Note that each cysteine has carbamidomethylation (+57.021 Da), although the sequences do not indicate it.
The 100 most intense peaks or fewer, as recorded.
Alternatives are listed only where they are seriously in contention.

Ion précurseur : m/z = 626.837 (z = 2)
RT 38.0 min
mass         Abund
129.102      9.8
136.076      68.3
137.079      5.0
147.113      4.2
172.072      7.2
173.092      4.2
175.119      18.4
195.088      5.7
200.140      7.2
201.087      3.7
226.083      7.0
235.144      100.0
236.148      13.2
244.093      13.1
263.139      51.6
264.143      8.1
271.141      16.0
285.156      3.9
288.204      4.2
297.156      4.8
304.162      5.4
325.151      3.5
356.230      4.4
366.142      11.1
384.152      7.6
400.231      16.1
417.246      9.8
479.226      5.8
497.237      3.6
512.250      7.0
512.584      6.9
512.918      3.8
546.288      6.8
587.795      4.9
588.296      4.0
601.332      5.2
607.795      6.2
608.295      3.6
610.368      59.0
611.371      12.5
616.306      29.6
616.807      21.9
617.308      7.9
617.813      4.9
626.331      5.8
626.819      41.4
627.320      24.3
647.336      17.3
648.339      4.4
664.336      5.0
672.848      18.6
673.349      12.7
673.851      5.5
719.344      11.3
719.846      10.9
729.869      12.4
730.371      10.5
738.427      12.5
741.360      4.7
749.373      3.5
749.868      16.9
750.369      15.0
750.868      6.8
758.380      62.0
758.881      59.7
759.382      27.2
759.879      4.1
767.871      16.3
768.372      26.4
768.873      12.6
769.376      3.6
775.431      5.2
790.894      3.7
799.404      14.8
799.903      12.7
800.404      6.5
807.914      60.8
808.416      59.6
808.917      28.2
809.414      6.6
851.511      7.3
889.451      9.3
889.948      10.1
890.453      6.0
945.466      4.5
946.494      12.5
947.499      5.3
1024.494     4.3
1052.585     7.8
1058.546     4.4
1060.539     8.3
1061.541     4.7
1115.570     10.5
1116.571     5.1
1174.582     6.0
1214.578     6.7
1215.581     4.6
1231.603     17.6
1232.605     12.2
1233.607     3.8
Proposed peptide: EAGGSLQPLPQR, 0.99
Formula: C53H89N17O18; Monoisotopic mass: 1251.6571 Da; Residues whose order the peaks leave open: E1-A2, G3-S5, P8-L9, P10-Q11
Peak identities: [(173.092, "a2"), (175.119, "y1"), (201.087, "b2"), (384.152, "b5-H2O"), (400.231, "y3"), (497.237, "b6-H2O"), (610.368, "y5"), (611.371, "y5 13C"), (738.427, "y6"), (851.511, "y7"), (1052.585, "y10"), (1060.539, "b11-H2O"), (1061.541, "b11-H2O 13C")]
Likely also present: VYVGNLGNNGNKTELER/3 at m/z 626.32, with b2 263.139, y2 304.162, y3 417.246, y4 546.288, y5 647.336, y6 775.431, y8 946.494, y10 1174.582, y11 1231.603

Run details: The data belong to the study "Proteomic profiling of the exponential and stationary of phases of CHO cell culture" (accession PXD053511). Taxonomy: Cricetulus griseus. The digest was prepared with trypsin. Fragmentation by HCD; spectra measured on Orbitrap Eclipse.